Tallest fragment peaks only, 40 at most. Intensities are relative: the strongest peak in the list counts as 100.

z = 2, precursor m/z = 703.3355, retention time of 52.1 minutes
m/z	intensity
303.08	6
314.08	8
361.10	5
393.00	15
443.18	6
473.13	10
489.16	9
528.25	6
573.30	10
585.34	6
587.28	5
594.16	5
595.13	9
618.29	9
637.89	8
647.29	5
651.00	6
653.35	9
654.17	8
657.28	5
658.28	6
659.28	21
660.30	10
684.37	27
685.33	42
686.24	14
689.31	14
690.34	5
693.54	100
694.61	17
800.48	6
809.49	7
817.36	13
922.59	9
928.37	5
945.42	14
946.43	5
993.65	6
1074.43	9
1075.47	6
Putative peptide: MSIEQQAEQVDK
Confidence in the match: 99%
Modifications: none
Calculated monoisotopic mass: 1404.6555 Da
Precursor mass error: +0.7 ppm
Intensity explained: 30%
Bonds covered: 9 of 11
Organism: Thermaerobacillus caldiproteolyticus
Fragment matches:
303.08	6	unassigned
314.08	8	b3-H2O
361.10	5	y3
393.00	15	unassigned
443.18	6	b4-H2O
473.13	10	y8++
489.16	9	y4
528.25	6	unassigned
573.30	10	unassigned
585.34	6	y10-H2O++
587.28	5	unassigned
594.16	5	y10++
595.13	9	unassigned
618.29	9	y5
637.89	8	y11++
647.29	5	unassigned
651.00	6	unassigned
653.35	9	unassigned
654.17	8	unassigned
657.28	5	unassigned
658.28	6	unassigned
659.28	21	unassigned
660.30	10	unassigned
684.37	27	unassigned
685.33	42	unassigned
686.24	14	unassigned
689.31	14	y6
690.34	5	y6 iso1
693.54	100	unassigned
694.61	17	unassigned
800.48	6	y7-NH3
809.49	7	unassigned
817.36	13	y7
922.59	9	unassigned
928.37	5	y8-NH3
945.42	14	y8
946.43	5	y8 iso1
993.65	6	unassigned
1074.43	9	y9
1075.47	6	y9 iso1

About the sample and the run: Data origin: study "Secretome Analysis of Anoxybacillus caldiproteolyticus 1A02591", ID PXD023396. Origin (species): Thermaerobacillus caldiproteolyticus. Sample conditions: strain: 1A02591; material: culture supernatant (secretome); medium: casein medium (0.3% casein, 0.2% yeast extract, artificial seawater, pH 7.5); time: 12 h growth at 55°C; extract: TCA/acetone precipitated proteins, trypsin digest; genome: JAEILW000000000. Cleavage enzyme: trypsin. Mass spectrometer: LTQ Orbitrap Elite. Fragmentation method: CID. The fragment scans are low resolution (about ±0.5 m/z).